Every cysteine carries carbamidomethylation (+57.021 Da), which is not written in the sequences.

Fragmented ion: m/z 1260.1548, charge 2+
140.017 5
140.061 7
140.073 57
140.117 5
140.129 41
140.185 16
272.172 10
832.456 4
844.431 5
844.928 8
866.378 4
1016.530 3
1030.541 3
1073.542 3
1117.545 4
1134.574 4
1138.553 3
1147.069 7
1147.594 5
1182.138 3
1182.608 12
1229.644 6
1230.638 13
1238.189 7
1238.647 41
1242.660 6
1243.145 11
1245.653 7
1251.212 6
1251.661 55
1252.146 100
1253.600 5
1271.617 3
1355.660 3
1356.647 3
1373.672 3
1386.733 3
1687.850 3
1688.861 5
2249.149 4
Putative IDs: {"VKFNTLETTLTHSSGPASYGRPR": "60%"}
Neutral mass: 2518.295 Da
Fragment matches: y2 (272.172), y11 (1134.574), y12 (1271.617), y16 (1687.850), y16(2+) (844.431), b7 (832.456), y11-17 (1117.545), y12-18 (1253.600), y13-17 (1355.660), y16(2+) M+1 (844.928), y16 M+1 (1688.861)

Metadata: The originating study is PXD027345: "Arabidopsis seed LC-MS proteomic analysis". Sample species: Arabidopsis thaliana. Sample conditions: strain: Columbia-0; material: germinating seeds; genotype: wild type; extract: total protein, chloroform/methanol precipitation, tryptic digest. The digesting enzyme was trypsin. For these measurements the instrument was Q Exactive HF and fragmentation was done by HCD.